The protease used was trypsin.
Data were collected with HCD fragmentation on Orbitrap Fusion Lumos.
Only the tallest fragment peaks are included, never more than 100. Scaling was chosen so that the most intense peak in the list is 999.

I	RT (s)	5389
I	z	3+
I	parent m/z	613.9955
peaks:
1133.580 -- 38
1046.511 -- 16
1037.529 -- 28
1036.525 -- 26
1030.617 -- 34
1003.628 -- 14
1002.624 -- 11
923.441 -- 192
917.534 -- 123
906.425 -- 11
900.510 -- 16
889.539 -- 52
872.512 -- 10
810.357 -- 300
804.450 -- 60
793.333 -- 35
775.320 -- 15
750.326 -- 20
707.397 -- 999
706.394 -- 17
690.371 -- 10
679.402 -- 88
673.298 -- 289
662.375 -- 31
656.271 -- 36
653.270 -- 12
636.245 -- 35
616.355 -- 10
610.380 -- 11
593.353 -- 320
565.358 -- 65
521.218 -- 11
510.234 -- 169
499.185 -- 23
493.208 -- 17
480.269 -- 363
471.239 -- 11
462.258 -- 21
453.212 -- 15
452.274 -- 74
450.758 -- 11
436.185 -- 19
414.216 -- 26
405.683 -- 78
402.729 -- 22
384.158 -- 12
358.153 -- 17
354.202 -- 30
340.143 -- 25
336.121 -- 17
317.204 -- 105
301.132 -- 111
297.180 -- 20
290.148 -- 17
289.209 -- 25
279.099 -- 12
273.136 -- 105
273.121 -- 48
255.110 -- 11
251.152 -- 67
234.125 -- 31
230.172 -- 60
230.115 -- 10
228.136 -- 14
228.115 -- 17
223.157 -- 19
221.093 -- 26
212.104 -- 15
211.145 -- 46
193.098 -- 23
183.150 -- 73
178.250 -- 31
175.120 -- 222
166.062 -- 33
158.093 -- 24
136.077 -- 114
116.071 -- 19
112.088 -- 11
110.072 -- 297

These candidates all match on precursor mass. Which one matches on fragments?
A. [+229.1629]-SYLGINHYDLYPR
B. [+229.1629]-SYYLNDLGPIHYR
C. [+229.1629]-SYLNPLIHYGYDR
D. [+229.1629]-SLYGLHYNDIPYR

[+229.1629]-SYLNPLIHYGYDR, candidate C. Per candidate, the matched b and y ions number 4 for A, 3 for B, 17 for C and 5 for D.

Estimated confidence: high, 99%
Annotation: 110.072 [immonium H], 112.088 [immonium R-17], 136.077 [immonium Y], 158.093 [y1-17], 175.120 [y1], 183.150 [int(PL-28)], 193.098 [int(YG-28)], 211.145 [int(PL)], 212.104 [int(NP)], 221.093 [int(YG)], 223.157 [int(IH-28)], 228.136 [int(LN)], 230.172 [tag ion], 251.152 [int(IH)], 273.121 [y2-17], 273.136 [int(HY-28)], 279.099 [int(YD)], 289.209 [a1], 290.148 [y2], 301.132 [int(HY)], 317.204 [b1], 336.121 [int(GYD)], 358.153 [int(HYG)], 384.158 [int(YGY)], 405.683 [y6^2], 414.216 [int(IHY)], 436.185 [y3-17], 452.274 [a2], 453.212 [y3], 462.258 [b2-18], 471.239 [int(IHYG)], 480.269 [b2], 493.208 [y4-17], 499.185 [int(YGYD)], 510.234 [y4], 521.218 [int(HYGY)], 565.358 [a3], 593.353 [b3], 656.271 [y5-17], 673.298 [y5], 679.402 [a4], 690.371 [b4-17], 707.397 [b4], 793.333 [y6-17], 804.450 [b5], 810.357 [y6], 889.539 [a6], 900.510 [b6-17], 917.534 [b6], 923.441 [y7], 1002.624 [a7], 1030.617 [b7], 1036.525 [y8], 1037.529 [y8 isotope], 1133.580 [y9]